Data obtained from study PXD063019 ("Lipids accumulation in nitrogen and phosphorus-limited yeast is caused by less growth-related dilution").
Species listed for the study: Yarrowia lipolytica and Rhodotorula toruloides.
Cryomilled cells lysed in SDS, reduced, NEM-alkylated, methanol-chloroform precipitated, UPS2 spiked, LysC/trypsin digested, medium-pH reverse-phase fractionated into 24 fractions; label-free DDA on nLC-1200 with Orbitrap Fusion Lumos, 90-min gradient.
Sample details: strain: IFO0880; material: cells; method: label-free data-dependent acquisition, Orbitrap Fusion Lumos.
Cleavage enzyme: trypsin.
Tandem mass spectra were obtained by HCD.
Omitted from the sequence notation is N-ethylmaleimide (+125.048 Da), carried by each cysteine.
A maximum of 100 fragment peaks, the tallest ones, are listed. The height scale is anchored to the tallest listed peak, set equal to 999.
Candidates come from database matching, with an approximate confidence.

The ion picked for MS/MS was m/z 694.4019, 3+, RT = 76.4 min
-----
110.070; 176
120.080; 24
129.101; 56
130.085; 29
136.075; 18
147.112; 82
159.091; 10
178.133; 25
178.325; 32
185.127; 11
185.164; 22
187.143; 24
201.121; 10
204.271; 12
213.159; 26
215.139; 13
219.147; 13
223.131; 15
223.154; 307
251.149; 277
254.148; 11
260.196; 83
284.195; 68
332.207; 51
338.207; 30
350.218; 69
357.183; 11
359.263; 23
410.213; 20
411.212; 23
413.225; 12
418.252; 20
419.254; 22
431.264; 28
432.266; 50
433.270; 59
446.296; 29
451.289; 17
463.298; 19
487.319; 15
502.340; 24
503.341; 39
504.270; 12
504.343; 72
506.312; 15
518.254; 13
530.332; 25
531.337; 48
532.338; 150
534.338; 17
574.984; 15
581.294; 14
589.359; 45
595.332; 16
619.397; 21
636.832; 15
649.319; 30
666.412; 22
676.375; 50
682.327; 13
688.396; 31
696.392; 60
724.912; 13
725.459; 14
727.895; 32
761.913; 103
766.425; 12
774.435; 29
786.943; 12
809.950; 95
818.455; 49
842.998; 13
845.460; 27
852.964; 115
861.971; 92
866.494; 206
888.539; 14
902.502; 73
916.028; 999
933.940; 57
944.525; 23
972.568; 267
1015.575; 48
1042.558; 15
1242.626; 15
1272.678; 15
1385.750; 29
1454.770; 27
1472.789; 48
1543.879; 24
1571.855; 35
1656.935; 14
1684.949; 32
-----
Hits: {"HIVLAVNYRPEVMISVLK": "99%"}
Modified residues: none | Precursor error: -1.4 ppm | Share of listed intensity explained: 69% | Bonds covered: 12 of 17
Matched peaks: 916.03 -> y16(2+), 223.15 -> a2, 251.15 -> b2, 972.57 -> y17(2+), 866.49 -> y15(2+), 110.07 -> Imm-H, 852.96 -> b15-H2O(2+), 761.91 -> b13(2+), 809.95 -> y14(2+), 861.97 -> b15(2+), 260.20 -> y2, 147.11 -> y1, 902.50 -> b16-H2O(2+), 350.22 -> b3, 284.20 -> int. VLA, 696.39 -> b12(2+), 129.10 -> y1-H2O, 332.21 -> b3-H2O, 818.46 -> b14(2+), 1015.58 -> y9, 688.40 -> prec-H2O(3+), 446.30 -> y4, 130.09 -> y1-NH3, 774.44 -> y13(2+), 213.16 -> int. IV, 359.26 -> y3, 185.16 -> int. IV-CO, 463.30 -> b4, 136.08 -> Imm-Y, 534.34 -> b5, 215.14 -> y4-NH3(2+), 185.13 -> int. LA, 201.12 -> int. IS